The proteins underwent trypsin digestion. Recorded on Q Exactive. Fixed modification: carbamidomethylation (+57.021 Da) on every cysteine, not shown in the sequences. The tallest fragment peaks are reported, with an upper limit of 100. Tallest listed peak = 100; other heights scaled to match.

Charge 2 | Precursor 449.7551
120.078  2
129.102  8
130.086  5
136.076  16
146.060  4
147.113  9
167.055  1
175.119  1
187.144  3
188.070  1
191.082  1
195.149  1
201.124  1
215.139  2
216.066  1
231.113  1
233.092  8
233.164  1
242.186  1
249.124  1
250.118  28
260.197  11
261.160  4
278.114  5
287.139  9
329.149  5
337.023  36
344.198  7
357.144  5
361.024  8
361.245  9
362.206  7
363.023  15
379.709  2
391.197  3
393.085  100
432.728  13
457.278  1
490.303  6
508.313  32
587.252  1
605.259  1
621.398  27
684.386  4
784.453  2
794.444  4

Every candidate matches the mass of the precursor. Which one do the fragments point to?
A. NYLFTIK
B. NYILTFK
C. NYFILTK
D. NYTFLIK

A; NYLFTIK. Count of matched b and y ions: 8 for A, 6 for B, 5 for C and 5 for D.

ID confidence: secure, 99%
Ion assignments: 508.313 [y4] | 250.118 [a2] | 621.398 [y5] | 136.076 [immonium Y] | 260.197 [y2] | 147.113 [y1] | 361.245 [y3] | 129.102 [y1-18] | 344.198 [int LFT-18] | 362.206 [int LFT] | 490.303 [y4-18] | 278.114 [b2] | 130.086 [y1-17] | 391.197 [b3] | 784.453 [y6] | 242.186 [y2-18]